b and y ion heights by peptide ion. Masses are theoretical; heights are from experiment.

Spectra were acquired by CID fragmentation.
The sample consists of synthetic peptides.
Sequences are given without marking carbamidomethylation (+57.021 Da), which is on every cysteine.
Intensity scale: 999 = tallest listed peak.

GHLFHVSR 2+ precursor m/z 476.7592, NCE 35
pk 175.119 98 [y1+], pk 195.088 556 [b2+], pk 228.124 8 [b4++], pk 262.151 153 [y2+], pk 296.653 3 [b5++], pk 308.172 480 [b3+], pk 323.177 9 [y5++], pk 346.187 15 [b6++], pk 361.219 149 [y3+], pk 379.719 94 [y6++]
pk 448.248 159 [y7++], pk 455.240 229 [b4+], pk 498.278 360 [y4+], pk 592.299 93 [b5+], pk 645.347 907 [y5+], pk 691.367 999 [b6+], pk 758.431 798 [y6+], pk 778.399 114 [b7+], pk 895.490 1 [y7+]

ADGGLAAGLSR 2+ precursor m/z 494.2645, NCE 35
pk 175.119 29 [y1+], pk 187.071 37 [b2+], pk 244.093 34 [b3+], pk 252.150 2 [y5++], pk 262.151 180 [y2+], pk 287.669 1 [y6++], pk 301.114 39 [b4+], pk 344.211 16 [y7++], pk 372.722 22 [y8++], pk 375.235 72 [y3+]
pk 401.233 90 [y9++], pk 414.198 396 [b5+], pk 432.257 668 [y4+], pk 458.746 38 [y10++], pk 485.235 801 [b6+], pk 503.294 665 [y5+], pk 556.273 277 [b7+], pk 574.331 999 [y6+], pk 613.294 48 [b8+], pk 687.415 99 [y7+]
pk 726.378 117 [b9+], pk 744.436 62 [y8+], pk 801.458 149 [y9+], pk 813.410 39 [b10+], pk 916.485 3 [y10+]

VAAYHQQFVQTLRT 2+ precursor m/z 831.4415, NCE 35
pk 242.150 13 [b3+], pk 276.167 69 [y2+], pk 389.251 62 [y3+], pk 405.213 20 [b4+], pk 432.751 2 [y7++], pk 473.233 7 [b8++], pk 490.298 225 [y4+], pk 522.767 3 [b9++], pk 542.272 291 [b5+], pk 560.809 14 [y9++]
pk 586.796 2 [b10++], pk 618.357 443 [y5+], pk 629.339 797 [y10++], pk 637.320 31 [b11++], pk 670.331 292 [b6+], pk 710.870 385 [y11++], pk 717.425 304 [y6+], pk 746.389 573 [y12++], pk 771.912 999 [b13++], pk 781.907 151 [y13++]
pk 798.389 297 [b7+], pk 864.494 491 [y7+], pk 945.458 225 [b8+], pk 992.552 694 [y8+], pk 1044.526 376 [b9+], pk 1120.611 930 [y9+], pk 1172.585 235 [b10+], pk 1257.670 431 [y10+], pk 1273.632 27 [b11+], pk 1386.716 80 [b12+]
pk 1420.733 52 [y11+], pk 1491.770 20 [y12+], pk 1562.807 4 [y13+]

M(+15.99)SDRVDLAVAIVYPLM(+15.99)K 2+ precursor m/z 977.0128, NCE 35
pk 350.102 21 [b3+], pk 407.232 26 [y3+], pk 502.247 127 [b9++], pk 504.285 558 [y4+], pk 506.203 34 [b4+], pk 525.307 71 [y9++], pk 537.766 140 [b10++], pk 594.308 146 [b11++], pk 605.271 121 [b5+], pk 617.367 337 [y11++]
pk 667.348 390 [y5+], pk 720.298 391 [b6+], pk 724.415 49 [y13++], pk 725.374 60 [b13++], pk 766.417 384 [y6+], pk 802.466 397 [y14++], pk 830.442 444 [b15++], pk 879.501 139 [y7+], pk 903.495 296 [y16++], pk 904.419 427 [b8+]
pk 950.538 484 [y8+], pk 1003.488 235 [b9+], pk 1049.606 89 [y9+], pk 1074.525 212 [b10+], pk 1120.643 85 [y10+], pk 1187.609 354 [b11+], pk 1233.728 249 [y11+], pk 1286.677 897 [b12+], pk 1348.755 37 [y12+], pk 1447.823 22 [y13+]
pk 1449.741 999 [b13+], pk 1546.793 11 [b14+], pk 1659.877 99 [b15+], pk 1805.983 22 [y16+], pk 1806.913 33 [b16+]

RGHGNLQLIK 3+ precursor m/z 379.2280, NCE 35
pk 130.602 202 [y2++], pk 147.113 288 [y1+], pk 176.098 194 [b3++], pk 187.144 9 [y3++], pk 204.609 102 [b4++], pk 214.130 56 [b2+], pk 251.173 38 [y4++], pk 260.197 144 [y2+], pk 261.630 629 [b5++], pk 307.715 70 [y5++]
pk 318.172 274 [b6++], pk 351.189 333 [b3+], pk 364.737 132 [y6++], pk 373.281 999 [y3+], pk 382.202 208 [b7++], pk 393.248 16 [y7++], pk 408.210 61 [b4+], pk 438.744 675 [b8++], pk 461.777 67 [y8++], pk 490.288 40 [y9++]
pk 495.286 198 [b9++], pk 501.340 234 [y4+], pk 522.253 177 [b5+], pk 614.424 176 [y5+], pk 635.337 73 [b6+], pk 728.466 45 [y6+], pk 763.396 72 [b7+], pk 785.488 56 [y7+], pk 876.480 67 [b8+], pk 922.547 1 [y8+]
pk 989.564 1 [b9+]